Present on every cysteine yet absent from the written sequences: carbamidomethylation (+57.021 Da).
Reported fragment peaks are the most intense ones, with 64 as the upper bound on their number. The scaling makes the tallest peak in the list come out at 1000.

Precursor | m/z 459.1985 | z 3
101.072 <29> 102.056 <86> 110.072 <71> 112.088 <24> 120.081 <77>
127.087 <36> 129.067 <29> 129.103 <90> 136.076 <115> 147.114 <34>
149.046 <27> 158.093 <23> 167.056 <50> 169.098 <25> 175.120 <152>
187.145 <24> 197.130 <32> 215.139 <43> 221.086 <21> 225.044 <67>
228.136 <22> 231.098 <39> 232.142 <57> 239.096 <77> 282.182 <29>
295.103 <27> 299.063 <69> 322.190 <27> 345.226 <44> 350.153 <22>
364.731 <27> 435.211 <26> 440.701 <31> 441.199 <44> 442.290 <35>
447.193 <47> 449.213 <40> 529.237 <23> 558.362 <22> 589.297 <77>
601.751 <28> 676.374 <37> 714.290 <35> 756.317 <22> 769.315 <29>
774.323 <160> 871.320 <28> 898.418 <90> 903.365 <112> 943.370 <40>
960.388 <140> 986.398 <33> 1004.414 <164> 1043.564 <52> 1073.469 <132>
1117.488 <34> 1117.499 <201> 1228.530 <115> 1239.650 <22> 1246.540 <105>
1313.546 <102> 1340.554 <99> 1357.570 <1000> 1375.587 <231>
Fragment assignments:
y1 +R 175.12
y2 +G 232.14
y3 +I 345.23
y8 903.37
y9 +T 1004.41
y10 +L 1117.50
y11 +E 1246.54
y1-NH3 158.09
y9-H2O 986.40
y11-H2O 1228.53
a1 102.06
a2 231.10
precursor 1375.59
imm R-NH3 112.09
imm Y 136.08
ID: EELTEGGYNIGR with a calcium ion in place of two protons (+37.947 Da); the site is not settled [90%]

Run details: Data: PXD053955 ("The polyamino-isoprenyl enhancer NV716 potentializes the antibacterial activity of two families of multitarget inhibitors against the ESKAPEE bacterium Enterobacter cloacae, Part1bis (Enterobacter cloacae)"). Sample from Enterobacter cloacae. Enzyme: trypsin. Instrument = Q Exactive Plus. Fragment m/z values are singly charged equivalents where a charge could be assigned, and as recorded otherwise.